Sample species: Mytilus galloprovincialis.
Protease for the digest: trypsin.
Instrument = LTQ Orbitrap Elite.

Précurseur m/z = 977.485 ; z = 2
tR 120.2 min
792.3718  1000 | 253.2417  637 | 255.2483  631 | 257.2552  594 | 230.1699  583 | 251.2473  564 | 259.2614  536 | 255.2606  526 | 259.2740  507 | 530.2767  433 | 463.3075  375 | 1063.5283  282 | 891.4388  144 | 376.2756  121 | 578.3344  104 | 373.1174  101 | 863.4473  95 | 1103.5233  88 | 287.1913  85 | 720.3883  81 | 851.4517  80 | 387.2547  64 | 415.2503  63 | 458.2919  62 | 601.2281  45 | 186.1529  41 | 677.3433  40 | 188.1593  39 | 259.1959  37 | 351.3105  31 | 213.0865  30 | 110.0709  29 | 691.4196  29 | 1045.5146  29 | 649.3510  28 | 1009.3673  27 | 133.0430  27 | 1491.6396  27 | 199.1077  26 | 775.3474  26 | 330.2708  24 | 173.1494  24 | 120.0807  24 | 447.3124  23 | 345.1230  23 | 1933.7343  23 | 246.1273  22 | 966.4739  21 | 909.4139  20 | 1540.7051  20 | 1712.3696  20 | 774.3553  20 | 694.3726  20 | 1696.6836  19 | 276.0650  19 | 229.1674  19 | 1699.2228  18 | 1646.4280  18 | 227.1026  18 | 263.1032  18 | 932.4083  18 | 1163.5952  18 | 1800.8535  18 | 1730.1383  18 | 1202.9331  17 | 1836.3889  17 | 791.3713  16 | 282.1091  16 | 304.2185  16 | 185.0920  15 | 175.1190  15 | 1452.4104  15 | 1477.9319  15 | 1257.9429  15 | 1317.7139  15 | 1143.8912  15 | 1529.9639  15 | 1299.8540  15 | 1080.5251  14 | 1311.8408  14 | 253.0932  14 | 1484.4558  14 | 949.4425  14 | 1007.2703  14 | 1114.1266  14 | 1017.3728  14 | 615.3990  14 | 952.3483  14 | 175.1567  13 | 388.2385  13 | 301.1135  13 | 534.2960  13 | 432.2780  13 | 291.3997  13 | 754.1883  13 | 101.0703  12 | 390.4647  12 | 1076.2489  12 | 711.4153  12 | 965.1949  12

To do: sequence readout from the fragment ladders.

A precursor at m/z 977.485 with charge 2+ means a neutral mass of 1952.955 Da.

y series, read from the C-terminus, beginning at water plus a proton (19.018):
y1 376.2756: +357.2578 = K(+229.16)
y2 463.3075: +87.0319 = S
y3 578.3344: +115.0269 = D
y4 691.4196: +113.0852 = L/I
y5 851.4517: +160.0321 = C(+57.02)
y6 966.4739: +115.0222 = D
y7 1063.5283: +97.0544 = P
From the last y ion to the whole peptide (MH+): 890.43 = a gap, not read here

Starting from a proton (1.007), the b series reads from the N-terminus:
b1 287.1913: +286.1840 = G with the terminal +229.16
b2 415.2503: +128.0590 = Q
b3 530.2767: +115.0264 = D
b4 677.3433: +147.0666 = F
b5 792.3718: +115.0285 = D
b6 891.4388: +99.0670 = V
b8 1103.5233: +212.0845 = a mass that would fit D + P

The matched sequence, (+229.16)-GQDFDVPDC(+57.02)IDSK(+229.16), has a theoretical mass of 1952.956 Da. The ladders do not distinguish L from I.

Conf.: 99%
Explained peaks: imm. Q = 101.0703, imm. F = 120.0807, imm. C(cam) = 133.0430, whole tag = 230.1699, a1 = 259.1959, b1 = 287.1913, internal PDC(+57.02) = 373.1174, y1 = 376.2756, a2 = 387.2547, b2 = 415.2503, y2 = 463.3075, b3 = 530.2767, y3 = 578.3344, internal PDC(+57.02)ID = 601.2281, a4 = 649.3510, b4 = 677.3433, y4 = 691.4196, b5-18 = 774.3553, b5-17 = 775.3474, b5 = 792.3718, y5 = 851.4517, a6 = 863.4473, b6 = 891.4388, y6-17 = 949.4425, y6 = 966.4739, y7-18 = 1045.5146, y7 = 1063.5283, b8 = 1103.5233